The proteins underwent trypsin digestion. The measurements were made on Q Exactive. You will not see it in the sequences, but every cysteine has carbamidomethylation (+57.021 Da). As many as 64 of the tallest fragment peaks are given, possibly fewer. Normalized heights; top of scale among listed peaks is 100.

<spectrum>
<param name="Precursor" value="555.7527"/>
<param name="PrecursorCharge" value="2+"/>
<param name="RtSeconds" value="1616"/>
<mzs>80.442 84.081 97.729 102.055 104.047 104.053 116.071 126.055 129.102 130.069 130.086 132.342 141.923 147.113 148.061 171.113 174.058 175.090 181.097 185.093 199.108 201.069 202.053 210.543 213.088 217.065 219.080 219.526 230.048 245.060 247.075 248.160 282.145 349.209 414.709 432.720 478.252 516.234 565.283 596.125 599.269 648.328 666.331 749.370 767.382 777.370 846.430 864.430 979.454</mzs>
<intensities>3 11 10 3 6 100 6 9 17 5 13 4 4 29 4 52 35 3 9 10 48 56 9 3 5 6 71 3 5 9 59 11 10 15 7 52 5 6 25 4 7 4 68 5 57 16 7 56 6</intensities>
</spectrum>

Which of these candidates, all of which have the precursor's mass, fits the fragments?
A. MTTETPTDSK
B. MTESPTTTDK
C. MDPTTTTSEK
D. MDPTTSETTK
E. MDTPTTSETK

D

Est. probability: 99%
Peak identities: y1 147.113; y2 248.160; y3 349.209; y4 478.252; y5 565.283; y6 666.331; y7 767.382; y8 864.430; y8^2 432.720; y9 979.454; b2 247.075; y1-H2O 129.102; y1-NH3 130.086; y7-H2O 749.370; a2 219.080; int PT-CO 171.113; int PT-H2O 181.097; int DP-CO 185.093; int PT 199.108; int DP 213.088; int PTTSE 516.234; K-NH3 immonium 84.081; E immonium 102.055; M immonium 104.053